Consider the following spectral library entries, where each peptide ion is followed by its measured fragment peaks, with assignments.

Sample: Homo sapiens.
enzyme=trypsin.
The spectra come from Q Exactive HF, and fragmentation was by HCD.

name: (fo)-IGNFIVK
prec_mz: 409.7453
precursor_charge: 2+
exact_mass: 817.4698
mz: [57.645, 69.071, 70.066, 72.082, 84.082, 86.061, 86.097, 86.108, 87.056, 104.071, 114.092, 120.082, 127.052, 129.104, 130.086, 136.077, 142.086, 147.113, 171.112, 172.073, 175.118, 199.109, 219.174, 246.183, 262.127, 263.144, 295.137, 301.538, 313.152, 319.142, 387.205, 391.259, 392.252, 400.740, 415.201, 432.236, 442.206, 460.224, 506.328, 555.302, 660.374, 677.391]
intensity: [5, 9, 23, 24, 17, 6, 100, 8, 9, 9, 67, 22, 5, 27, 28, 8, 11, 71, 5, 9, 9, 9, 7, 24, 5, 5, 10, 7, 16, 12, 13, 6, 12, 10, 9, 9, 12, 13, 11, 6, 9, 12]
ion: [null, null, null, "imm. V", "imm. K-NH3", null, "imm. L/I", null, "imm. N", null, "a_1", "imm. F", null, "y_1-H2O", "y_1-NH3", null, "b_1", "y_1", "a_2", "internal-GN", null, "b_2", null, "y_2", null, null, "b_3-H2O", null, "b_3", "internal-GNF", null, null, null, "precursor-H2O^2", null, null, "b_4-H2O", "b_4", "y_4", "b_5-H2O", "y_6-NH3", "y_6"]
Confidence: 0.90